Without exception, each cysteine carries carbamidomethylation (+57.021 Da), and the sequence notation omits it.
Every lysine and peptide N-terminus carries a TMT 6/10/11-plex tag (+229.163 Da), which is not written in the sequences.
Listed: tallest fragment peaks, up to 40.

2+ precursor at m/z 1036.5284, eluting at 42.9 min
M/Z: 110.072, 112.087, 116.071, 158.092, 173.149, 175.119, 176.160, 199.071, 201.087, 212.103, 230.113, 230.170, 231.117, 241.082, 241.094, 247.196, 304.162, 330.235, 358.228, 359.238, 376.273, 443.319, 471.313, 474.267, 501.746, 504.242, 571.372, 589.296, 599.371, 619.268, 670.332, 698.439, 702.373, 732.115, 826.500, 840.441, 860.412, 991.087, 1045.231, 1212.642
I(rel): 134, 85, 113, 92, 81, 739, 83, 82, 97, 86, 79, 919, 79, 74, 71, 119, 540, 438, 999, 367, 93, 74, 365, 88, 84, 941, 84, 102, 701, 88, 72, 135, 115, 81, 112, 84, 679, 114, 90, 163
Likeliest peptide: QLQVQAEADGLADAEER (confidence 99%)
Chemical formula: C83[13C]4H143N24[15N]O33 | Error: +1.8 ppm | Intensity explained: 76% | Cleavages seen: 10 of 16 | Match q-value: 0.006 | From protein: Myosin-4 (Myh4, Q5SX39) | Location: 892-908 | Neutral mass: 2071.042 Da | Termini: one end was not made by the enzyme | Residues whose order the peaks leave open: A6-D9, G10-A12, A14-E15
Matched peaks: 175.12 y_1 +R, 304.16 y_2 +E, 504.24 y_4 +AE, 619.27 y_5 +D, 860.41 y_8 +GLA, 358.23 b_1 +Q, 471.31 b_2 +L, 599.37 b_3 +Q, 698.44 b_4 +V, 826.50 b_5 +Q, 1212.64 b_9, 158.09 y_1-NH3, 330.24 a_1, 443.32 a_2, 571.37 a_3, 201.09 AE internal, 112.09 Imm-R-NH3, 230.17 intact tag

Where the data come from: Sample species: Mus musculus. Experimental condition: strain: C57BL/6 background; material: tibialis anterior muscle; health: mixed: healthy and Duchenne muscular dystrophy models; time: 80 weeks of age; multiplexed genotypes: wild type, mdx, mdx52 (3 mice each); fraction: IEF fraction 07. Enzymatic digestion was performed using trypsin. Acquired on Q Exactive with HCD.